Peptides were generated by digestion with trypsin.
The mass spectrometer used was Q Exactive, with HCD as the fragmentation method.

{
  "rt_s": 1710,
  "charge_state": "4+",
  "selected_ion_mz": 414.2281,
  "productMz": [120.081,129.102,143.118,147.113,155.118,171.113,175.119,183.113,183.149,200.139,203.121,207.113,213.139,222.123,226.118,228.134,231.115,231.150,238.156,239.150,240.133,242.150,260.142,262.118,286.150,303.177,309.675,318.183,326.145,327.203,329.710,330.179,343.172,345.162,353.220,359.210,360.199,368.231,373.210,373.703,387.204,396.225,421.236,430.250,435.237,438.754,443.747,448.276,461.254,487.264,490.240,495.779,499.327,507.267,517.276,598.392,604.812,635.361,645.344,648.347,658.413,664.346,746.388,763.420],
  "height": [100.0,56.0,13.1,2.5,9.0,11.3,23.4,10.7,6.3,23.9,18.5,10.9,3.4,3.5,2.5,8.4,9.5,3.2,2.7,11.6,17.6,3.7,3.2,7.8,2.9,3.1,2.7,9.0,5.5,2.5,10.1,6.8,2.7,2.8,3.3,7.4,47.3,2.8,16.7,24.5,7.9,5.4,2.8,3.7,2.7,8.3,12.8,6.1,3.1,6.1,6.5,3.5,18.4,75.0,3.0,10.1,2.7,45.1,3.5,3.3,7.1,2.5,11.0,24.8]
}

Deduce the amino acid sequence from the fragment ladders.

A precursor at m/z 414.2281 with charge 4+ means a neutral mass of 1652.883 Da.

y series, reading in from the C-terminus, initial value water plus a proton (19.018):
y1 175.119: +156.101 = R
y2 303.177: +128.058 = Q
y3 360.199: +57.022 = G
y4 507.267: +147.068 = F
y5 635.361: +128.094 = K
y6 763.420: +128.059 = Q
The gap from the last y ion to the whole peptide (MH+) is 890.47, which corresponds to an unassigned stretch

The b ladder begins at 1.007 (a proton) and is read from the N-terminus:
b2 260.142: +259.135 = possibly K + M
b3 359.210: +99.068 = V
b4 430.250: +71.040 = A
b5 517.276: +87.026 = S
b6 664.346: +147.070 = F

Across the two ladders, b 664.346 to the complement of y 763.420: 227.13 = possibly A + R, or L/I + N, or Q + V

Combined: [gap 259.135]VASF[gap 227.13]QKFGQR. These steps give only the mass of each gap.

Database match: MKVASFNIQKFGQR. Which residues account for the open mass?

- MK: calculated 259.135, observed 259.135
- NI: calculated 227.127, observed 227.13
Total: 1652.882 Da calculated, 1652.883 Da from the precursor.

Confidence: 99%
Peaks accounted for:
120.081	Imm-F
143.118	int. VA-CO
171.113	int. VA
175.119	y1
200.139	int. NI-CO
207.113	b4-NH3++
228.134	int. NI
242.150	int. IQ
260.142	b2
262.118	int. FN
286.150	y2-NH3
303.177	y2
309.675	y5-NH3++
318.183	y5++
343.172	y3-NH3
359.210	b3
360.199	y3
373.703	y6-NH3++
430.250	b4
438.754	y7++
487.264	y8-NH3++
490.240	y4-NH3
495.779	y8++
507.267	y4
517.276	b5
635.361	y5
648.347	y11++
664.346	b6
746.388	y6-NH3
763.420	y6